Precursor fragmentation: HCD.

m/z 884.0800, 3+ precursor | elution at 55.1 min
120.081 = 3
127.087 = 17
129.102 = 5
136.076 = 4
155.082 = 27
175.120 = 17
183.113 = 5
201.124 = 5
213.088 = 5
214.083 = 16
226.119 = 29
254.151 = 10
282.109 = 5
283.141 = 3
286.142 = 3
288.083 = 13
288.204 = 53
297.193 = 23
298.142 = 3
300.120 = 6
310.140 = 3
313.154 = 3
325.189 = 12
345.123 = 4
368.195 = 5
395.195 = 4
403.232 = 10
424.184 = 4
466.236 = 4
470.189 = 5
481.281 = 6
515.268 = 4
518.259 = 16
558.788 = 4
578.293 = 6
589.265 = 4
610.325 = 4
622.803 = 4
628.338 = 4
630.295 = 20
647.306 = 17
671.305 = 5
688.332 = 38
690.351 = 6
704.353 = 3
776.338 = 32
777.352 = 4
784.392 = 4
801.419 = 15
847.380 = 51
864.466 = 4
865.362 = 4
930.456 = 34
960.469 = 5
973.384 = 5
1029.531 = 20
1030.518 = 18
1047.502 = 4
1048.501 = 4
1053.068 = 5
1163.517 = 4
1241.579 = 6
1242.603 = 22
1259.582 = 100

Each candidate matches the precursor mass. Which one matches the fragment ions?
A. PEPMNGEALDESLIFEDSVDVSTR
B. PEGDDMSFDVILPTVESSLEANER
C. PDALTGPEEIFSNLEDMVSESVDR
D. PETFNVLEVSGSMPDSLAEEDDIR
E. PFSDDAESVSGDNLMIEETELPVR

D
In terms of matched b and y ions, the counts are 1 for A, 1 for B, 2 for C, 16 for D and 1 for E.

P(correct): 99%
Peak identities: 120.081 Imm-F, 175.120 y1, 183.113 internal SL-H2O, 201.124 internal SL, 213.088 internal PD, 282.109 internal PDS-H2O, 288.204 y2, 300.120 internal PDS, 310.140 b3-H2O, 403.232 y3, 518.259 y4, 589.265 b5, 630.295 y11++, 647.306 y5, 671.305 b6-NH3, 688.332 b6, 776.338 y6, 784.392 b7-NH3, 801.419 b7, 847.380 y7, 930.456 b8, 960.469 y8, 1029.531 b9, 1047.502 y9, 1048.501 y9 M+1, 1241.579 y11-H2O, 1242.603 b12-H2O, 1259.582 y11